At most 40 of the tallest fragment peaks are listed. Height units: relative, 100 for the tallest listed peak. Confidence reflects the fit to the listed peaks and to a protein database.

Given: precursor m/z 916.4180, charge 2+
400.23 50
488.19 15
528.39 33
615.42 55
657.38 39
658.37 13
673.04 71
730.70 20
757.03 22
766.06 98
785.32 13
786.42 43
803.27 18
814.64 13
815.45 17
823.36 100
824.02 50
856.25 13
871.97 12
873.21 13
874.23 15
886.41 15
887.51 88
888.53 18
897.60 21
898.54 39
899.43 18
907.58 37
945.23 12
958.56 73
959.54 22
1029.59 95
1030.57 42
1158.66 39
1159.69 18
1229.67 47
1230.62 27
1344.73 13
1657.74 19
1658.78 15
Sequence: ADDADDAEAATEEKPKR
Certainty: confident
Modified residues: none; Molecular formula: C73H118N22O33; Monoisotopic mass: 1830.8232 Da; Bonds covered: 14 of 16; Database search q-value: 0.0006; Species: Butyrivibrio fibrisolvens; Measured neutral mass: 1830.821 Da
Fragment annotation:
400.23 50 y3
488.19 15 b5
528.39 33 y4
615.42 55 y11^2
657.38 39 y5
658.37 13 y5 iso1
673.04 71 y12^2
730.70 20 y13^2
757.03 22 y14-18^2 or b15-17^2
766.06 98 y14^2
785.32 13 b8-18
786.42 43 y6
803.27 18 b8
814.64 13 y15-18^2
815.45 17 ?
823.36 100 y15^2
824.02 50 ?
856.25 13 b9-18
871.97 12 y16-18^2
873.21 13 ?
874.23 15 b9
886.41 15 ?
887.51 88 y7
888.53 18 y7 iso1
897.60 21 ?
898.54 39 ?
899.43 18 ?
907.58 37 p-18^2
945.23 12 b10
958.56 73 y8
959.54 22 y8 iso1
1029.59 95 y9
1030.57 42 y9 iso1
1158.66 39 y10
1159.69 18 y10 iso1
1229.67 47 y11
1230.62 27 y11 iso1
1344.73 13 y12
1657.74 19 b16
1658.78 15 b16 iso1

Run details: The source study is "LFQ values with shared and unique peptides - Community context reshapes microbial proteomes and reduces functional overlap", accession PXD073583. Recorded for this sample: medium: YCFA medium. Digestion enzyme: trypsin. Method used for fragmentation: CID. MS2 resolution: low (0.5 m/z tolerance).